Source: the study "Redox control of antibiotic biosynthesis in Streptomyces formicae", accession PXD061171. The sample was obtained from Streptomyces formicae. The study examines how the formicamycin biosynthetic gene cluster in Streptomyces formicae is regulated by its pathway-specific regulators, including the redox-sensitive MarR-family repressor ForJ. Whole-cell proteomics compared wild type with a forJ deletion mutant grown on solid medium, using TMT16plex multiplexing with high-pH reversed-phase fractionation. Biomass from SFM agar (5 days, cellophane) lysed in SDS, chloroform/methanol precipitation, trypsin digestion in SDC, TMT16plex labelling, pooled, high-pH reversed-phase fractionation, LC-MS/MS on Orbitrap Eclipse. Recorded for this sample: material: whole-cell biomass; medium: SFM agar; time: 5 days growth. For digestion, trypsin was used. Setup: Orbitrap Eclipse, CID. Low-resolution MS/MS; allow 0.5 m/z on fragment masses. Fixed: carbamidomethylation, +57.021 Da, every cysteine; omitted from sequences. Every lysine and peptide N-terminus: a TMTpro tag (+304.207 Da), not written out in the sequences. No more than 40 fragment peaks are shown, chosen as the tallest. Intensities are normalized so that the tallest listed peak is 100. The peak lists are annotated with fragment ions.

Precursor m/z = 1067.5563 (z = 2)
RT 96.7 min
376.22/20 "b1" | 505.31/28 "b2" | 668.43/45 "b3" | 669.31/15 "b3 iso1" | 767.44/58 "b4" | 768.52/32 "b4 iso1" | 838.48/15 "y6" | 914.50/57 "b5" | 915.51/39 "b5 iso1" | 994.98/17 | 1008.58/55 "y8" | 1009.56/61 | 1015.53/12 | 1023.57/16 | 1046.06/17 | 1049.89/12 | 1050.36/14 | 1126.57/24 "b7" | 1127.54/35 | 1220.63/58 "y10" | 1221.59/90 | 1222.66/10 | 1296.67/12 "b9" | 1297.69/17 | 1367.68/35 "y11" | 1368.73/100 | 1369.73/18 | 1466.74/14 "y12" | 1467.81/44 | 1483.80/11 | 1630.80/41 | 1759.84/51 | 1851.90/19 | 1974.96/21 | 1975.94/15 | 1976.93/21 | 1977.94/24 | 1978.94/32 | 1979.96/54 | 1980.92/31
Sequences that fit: {"AEYVFPDAVWTQTFR": 0.90}
Calculated monoisotopic mass: 2133.0856 Da
Mass error: +5.8 ppm
Explained intensity: 39%
Bond coverage: 7 of 14
Protein: Methyltransferase domain-containing protein (KY5_1944c, A0A291Q5S7)
Protein's organism: Streptomyces formicae
Observed mass: 2133.098 Da
Order taken from the database: P6-D7, A8-V9, W10-R15